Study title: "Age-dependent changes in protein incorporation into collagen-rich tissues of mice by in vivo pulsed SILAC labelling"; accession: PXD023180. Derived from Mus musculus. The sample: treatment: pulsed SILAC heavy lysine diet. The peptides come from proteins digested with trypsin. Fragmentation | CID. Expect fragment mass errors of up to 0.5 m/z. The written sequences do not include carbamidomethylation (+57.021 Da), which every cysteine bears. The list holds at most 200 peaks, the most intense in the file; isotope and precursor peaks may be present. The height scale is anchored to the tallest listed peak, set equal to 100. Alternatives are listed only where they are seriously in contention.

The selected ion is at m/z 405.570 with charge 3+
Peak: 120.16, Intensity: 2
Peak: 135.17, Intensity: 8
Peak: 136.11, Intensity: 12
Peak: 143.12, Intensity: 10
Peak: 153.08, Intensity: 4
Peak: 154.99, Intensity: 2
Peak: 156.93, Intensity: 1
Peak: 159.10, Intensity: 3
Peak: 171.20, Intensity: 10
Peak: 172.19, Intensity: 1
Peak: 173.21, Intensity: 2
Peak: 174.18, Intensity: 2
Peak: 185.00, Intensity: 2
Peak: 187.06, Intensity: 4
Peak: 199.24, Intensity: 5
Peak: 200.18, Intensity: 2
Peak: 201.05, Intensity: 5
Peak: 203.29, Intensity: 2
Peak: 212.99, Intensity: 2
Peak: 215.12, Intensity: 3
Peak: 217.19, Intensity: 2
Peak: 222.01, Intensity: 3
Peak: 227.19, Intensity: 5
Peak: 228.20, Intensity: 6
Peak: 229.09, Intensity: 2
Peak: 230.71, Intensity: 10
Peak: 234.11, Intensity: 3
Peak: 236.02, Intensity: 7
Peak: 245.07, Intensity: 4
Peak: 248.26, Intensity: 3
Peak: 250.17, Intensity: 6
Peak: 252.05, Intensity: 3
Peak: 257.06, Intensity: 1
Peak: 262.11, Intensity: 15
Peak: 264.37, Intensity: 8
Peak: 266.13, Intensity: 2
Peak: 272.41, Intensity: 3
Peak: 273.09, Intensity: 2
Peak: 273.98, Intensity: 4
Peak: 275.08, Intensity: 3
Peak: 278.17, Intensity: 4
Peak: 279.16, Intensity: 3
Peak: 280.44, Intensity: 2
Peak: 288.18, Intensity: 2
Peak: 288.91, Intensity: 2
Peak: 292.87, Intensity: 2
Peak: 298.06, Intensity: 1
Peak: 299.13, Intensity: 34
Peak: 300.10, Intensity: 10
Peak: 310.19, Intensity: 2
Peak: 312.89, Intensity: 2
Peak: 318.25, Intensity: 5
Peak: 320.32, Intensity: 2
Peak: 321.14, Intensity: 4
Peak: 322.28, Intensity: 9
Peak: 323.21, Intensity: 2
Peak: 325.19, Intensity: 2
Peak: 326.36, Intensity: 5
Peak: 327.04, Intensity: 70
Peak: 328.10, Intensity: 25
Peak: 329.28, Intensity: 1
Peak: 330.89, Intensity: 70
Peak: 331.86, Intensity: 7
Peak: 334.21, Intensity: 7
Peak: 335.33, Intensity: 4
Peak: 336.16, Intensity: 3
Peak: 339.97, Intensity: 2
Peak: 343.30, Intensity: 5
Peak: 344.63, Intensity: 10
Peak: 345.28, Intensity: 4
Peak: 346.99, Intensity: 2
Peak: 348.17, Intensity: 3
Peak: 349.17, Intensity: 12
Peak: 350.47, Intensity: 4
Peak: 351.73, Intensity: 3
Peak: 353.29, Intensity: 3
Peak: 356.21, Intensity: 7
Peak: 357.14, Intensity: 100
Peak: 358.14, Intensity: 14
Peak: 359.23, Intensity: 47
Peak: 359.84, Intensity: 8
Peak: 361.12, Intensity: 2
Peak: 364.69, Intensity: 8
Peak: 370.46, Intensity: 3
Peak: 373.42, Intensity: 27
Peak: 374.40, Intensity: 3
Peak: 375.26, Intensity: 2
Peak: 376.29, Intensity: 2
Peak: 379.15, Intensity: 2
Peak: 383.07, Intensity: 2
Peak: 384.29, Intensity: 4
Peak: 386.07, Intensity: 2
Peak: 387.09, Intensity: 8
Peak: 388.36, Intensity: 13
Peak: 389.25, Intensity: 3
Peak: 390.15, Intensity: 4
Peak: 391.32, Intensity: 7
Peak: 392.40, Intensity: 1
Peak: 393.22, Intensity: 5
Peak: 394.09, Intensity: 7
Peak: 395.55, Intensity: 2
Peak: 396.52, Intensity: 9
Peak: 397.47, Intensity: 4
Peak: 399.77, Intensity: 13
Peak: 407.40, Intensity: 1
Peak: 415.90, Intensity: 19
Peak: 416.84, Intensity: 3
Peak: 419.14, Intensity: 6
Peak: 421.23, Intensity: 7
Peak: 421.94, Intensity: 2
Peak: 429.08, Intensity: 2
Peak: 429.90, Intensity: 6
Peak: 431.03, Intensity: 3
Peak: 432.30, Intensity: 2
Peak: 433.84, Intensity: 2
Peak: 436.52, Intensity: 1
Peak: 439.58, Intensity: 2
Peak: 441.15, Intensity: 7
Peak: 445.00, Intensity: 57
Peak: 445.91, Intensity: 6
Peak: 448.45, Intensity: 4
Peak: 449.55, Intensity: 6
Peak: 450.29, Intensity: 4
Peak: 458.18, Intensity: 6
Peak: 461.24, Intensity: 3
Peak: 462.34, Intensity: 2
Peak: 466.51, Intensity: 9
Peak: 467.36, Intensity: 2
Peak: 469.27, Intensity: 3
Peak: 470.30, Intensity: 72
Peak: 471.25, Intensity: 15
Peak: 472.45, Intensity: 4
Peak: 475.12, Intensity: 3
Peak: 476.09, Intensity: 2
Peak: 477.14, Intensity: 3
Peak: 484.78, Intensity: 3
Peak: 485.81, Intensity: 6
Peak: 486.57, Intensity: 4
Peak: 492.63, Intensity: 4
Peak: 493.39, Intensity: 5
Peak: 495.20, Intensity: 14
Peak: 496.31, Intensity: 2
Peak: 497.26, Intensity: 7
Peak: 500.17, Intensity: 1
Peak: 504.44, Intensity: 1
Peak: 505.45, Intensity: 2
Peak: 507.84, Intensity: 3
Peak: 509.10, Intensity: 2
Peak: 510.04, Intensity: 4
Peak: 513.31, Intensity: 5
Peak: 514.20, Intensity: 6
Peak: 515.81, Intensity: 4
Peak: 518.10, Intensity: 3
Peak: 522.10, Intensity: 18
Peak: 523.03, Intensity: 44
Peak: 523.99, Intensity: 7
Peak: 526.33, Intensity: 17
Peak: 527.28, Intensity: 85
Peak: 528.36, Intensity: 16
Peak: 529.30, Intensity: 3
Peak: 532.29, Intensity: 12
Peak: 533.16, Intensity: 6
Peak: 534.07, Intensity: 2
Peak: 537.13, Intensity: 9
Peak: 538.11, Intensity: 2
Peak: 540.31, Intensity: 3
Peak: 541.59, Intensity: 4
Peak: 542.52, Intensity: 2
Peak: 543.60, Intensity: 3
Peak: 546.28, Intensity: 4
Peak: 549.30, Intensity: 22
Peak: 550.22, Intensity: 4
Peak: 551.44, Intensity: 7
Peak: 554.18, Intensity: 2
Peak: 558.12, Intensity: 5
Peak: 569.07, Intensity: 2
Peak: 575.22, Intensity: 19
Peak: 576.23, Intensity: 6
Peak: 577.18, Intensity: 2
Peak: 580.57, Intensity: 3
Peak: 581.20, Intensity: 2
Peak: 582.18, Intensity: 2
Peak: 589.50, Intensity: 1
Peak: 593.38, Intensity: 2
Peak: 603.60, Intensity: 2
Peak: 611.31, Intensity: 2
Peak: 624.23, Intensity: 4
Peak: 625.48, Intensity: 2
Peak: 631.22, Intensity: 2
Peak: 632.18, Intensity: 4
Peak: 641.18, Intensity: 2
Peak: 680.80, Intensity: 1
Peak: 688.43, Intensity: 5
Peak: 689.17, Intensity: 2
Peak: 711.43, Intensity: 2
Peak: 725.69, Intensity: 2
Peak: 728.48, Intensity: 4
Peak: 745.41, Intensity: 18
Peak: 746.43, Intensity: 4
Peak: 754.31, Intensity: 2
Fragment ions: y1 at 153.08; y2 at 300.10; y3 at 357.14; y4 at 470.30; y5 at 527.28; y8²⁺ at 445.00; y9²⁺ at 526.33; b2 at 327.04; b3 at 461.24; b4 at 575.22; b5²⁺ at 344.63; b6 at 745.41; b6²⁺ at 373.42; b9²⁺ at 532.29; a2 at 299.13; prec-H2O³⁺ at 399.77; y3 iso1 at 358.14; y4 iso1 at 471.25; y5 iso1 at 528.36; b4 iso1 at 576.23; b6 iso1 at 746.43
Interpretation: YYK[+6.0201]NIGLGFK[+6.0201], high, 99%
Mods: a heavy SILAC label on K3 and a heavy SILAC label on K10
Calculated monoisotopic mass: 1213.6898 Da
Explained intensity: 40%
Bond coverage: 9 of 9
Measured neutral mass: 1213.688 Da
Order not shown by the fragments: none